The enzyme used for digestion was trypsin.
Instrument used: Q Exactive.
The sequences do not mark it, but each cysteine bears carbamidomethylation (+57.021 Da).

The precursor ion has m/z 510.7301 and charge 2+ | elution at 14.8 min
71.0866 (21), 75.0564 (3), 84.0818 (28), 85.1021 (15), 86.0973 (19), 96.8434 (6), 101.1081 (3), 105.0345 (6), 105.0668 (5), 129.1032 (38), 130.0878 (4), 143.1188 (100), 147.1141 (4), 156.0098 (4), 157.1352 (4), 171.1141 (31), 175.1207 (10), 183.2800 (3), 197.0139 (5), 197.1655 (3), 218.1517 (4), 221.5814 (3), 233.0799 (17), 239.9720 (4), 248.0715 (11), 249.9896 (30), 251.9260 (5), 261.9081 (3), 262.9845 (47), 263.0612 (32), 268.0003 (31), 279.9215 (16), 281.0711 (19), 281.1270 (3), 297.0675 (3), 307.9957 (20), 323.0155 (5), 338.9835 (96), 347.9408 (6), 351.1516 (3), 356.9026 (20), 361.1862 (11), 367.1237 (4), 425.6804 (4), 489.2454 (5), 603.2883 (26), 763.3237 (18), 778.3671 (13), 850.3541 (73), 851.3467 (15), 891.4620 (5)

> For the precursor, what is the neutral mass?
The calculation (m/z − 1.00728) × 2 returns 1019.446 Da.

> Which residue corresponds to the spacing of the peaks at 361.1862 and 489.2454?
The difference is 128.0592, which corresponds to glutamine (Q), residue mass 128.0586.

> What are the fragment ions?
86.0973: imm. L/I
143.1188: a2+
171.1141: b2+
175.1207: y1+
361.1862: y3+
425.6804: y7++
489.2454: y4+
603.2883: y5+
763.3237: y6+
850.3541: y7+

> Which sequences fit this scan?
GISCNQGER
Confidence in the match: confident, 99%
Other possibilities: n/a

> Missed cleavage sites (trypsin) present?
No.

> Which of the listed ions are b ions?
b2.

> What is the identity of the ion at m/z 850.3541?
m/z: 850.3541 | Ion: y7+ | Description: the last 7 residues (SCNQGER), charge 1+